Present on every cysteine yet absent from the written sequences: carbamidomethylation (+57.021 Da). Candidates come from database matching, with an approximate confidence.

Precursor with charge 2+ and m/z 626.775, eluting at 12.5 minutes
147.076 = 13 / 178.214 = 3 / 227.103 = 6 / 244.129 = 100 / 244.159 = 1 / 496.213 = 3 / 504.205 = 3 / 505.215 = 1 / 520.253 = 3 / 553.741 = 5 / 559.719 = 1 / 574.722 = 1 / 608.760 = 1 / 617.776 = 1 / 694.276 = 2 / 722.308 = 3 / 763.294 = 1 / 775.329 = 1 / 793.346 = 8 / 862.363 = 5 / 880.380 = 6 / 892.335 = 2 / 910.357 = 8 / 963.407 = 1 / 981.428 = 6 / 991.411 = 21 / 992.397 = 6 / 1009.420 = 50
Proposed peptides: {"VPGEHSDASEPQ": "99%"}
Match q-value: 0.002 | Specificity: one end was not made by the enzyme
Fragment annotation: 147.076 [y1] | 244.129 [y2] | 520.253 [b5] | 722.308 [b7] | 793.346 [b8] | 880.380 [b9] | 1009.420 [b10] | 505.215 [b10++] | 553.741 [b11++] | 227.103 [y2-NH3] | 775.329 [b8-H2O] | 862.363 [b9-H2O] | 991.411 [b10-H2O] | 496.213 [b10-H2O++] | 981.428 [a10] | 617.776 [precursor-H2O++]

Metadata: The sample: run type: standard; material: synthetic tryptic peptide pool. MS2 spectra: HCD, acquired on Orbitrap Fusion ETD. The peptides are synthetic standards.